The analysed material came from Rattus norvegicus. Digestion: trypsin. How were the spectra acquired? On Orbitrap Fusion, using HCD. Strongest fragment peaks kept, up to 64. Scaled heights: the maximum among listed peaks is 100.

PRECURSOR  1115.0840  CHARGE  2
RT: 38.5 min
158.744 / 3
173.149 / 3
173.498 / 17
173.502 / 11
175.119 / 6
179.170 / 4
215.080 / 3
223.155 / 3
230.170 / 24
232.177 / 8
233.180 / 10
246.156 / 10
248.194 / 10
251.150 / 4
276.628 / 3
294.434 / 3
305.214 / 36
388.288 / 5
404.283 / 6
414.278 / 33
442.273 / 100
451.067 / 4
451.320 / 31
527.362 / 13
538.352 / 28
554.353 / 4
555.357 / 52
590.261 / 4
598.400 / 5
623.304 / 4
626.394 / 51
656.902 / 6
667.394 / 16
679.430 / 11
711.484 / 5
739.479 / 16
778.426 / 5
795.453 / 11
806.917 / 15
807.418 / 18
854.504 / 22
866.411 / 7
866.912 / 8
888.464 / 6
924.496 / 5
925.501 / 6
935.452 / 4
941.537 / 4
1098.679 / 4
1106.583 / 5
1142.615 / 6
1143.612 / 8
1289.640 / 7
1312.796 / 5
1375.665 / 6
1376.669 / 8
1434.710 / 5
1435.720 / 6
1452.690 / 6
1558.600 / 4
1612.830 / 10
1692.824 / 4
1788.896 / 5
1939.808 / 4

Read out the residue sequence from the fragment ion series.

The precursor at m/z 1115.0840, charge 2+, has a neutral mass of 2228.153 Da.

y-ion ladder, read starting at the C-terminus, from H2O plus a proton (19.018):
y1 451.320: +432.302 = K(+304.21)
y2 538.352: +87.032 = S
y3 667.394: +129.042 = E
y4 795.453: +128.059 = Q
y5 924.496: +129.043 = E
y(n) 1375.665: +451.169 = a stretch that the mass alone does not identify
Between the last y ion and the whole peptide (MH+): 853.50 = a stretch that the mass alone does not identify

Beginning at a proton (1.007), read the b ions from the N-terminus:
b1 442.273: +441.266 = H with the terminal +304.21
b2 555.357: +113.084 = L/I
b3 626.394: +71.037 = A
b4 739.479: +113.085 = L/I
b5 854.504: +115.025 = D
b6 941.537: +87.033 = S
b8 1142.615: +201.078 = a gap that may be N + S (this step gives no order)
b10 1434.710: +292.095 = a gap that may be E + Y (this step gives no order)

Between the cleavages of b 1142.615 and y 924.496, by the precursor mass: 163.06 = Y

Putting the steps together: [TMTpro]-HLALDS[201.078 Da]YEQESK[TMTpro]. This is not a full sequence. I and L are not distinguished.

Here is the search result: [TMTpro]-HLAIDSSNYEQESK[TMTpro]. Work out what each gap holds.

The gap of 201.078 is SN, calculated 201.075.
Peptide mass: 2228.157 Da (calculated).

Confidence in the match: near certain, 99%
Peak assignments:
cleaved tag	305.214
a1	414.278
b1	442.273
y1	451.320
a2	527.362
y2	538.352
b2	555.357
a3	598.400
b3	626.394
y3	667.394
a4	711.484
b4	739.479
y4-17	778.426
y4	795.453
b5	854.504
y5	924.496
b6	941.537
b8	1142.615
y9	1375.665
y9 iso1	1376.669
b10	1434.710
b10 iso1	1435.720